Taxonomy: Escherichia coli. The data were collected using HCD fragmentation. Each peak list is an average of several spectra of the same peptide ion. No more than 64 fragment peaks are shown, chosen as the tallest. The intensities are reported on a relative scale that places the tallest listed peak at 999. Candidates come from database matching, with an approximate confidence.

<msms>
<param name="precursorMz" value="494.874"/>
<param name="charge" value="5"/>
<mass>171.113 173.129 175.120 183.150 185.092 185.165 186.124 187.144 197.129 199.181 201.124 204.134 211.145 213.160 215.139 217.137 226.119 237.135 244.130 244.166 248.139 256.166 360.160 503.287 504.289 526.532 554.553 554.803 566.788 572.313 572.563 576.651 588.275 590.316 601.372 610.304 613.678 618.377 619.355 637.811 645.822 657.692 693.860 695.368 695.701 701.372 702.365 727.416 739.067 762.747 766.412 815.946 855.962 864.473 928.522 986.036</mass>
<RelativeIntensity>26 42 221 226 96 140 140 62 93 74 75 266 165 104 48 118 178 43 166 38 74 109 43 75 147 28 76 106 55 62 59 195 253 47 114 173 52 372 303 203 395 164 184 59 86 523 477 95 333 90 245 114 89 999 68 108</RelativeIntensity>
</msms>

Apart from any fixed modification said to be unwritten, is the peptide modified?
Modifications to report: none.

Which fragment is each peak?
[(175.120, "y1"), (197.129, "int. PV"), (244.130, "int. DK"), (256.166, "b3"), (360.160, "int. LMD"), (566.788, "y8^2+"), (576.651, "y14^3+"), (610.304, "y9^2+"), (619.355, "y15^3+"), (645.822, "y10^2+"), (657.692, "y16^3+"), (701.372, "y17^3+"), (702.365, "y11^2+"), (739.067, "y18^3+"), (762.747, "y19^3+"), (766.412, "y12^2+"), (815.946, "y13^2+"), (855.962, "y14-NH3^2+"), (864.473, "y14^2+"), (928.522, "y15^2+"), (986.036, "y16^2+")]

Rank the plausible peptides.
IAALMDKPVKLASHREFTTWR
Conf.: confident, 99%
Competing matches: none found

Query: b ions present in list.
b3.

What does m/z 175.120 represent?
What appears at m/z 175.120 is y1, namely the last residue (R), charge 1+.

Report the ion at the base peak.
m/z 864.473 is labelled y14^2+, which refers to the last 14 residues (PVKLASHREFTTWR), charge 2+.

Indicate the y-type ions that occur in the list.
y1, y8, y9, y10, y11, y12, y13, y14, y15, y16, y17, y18 and y19.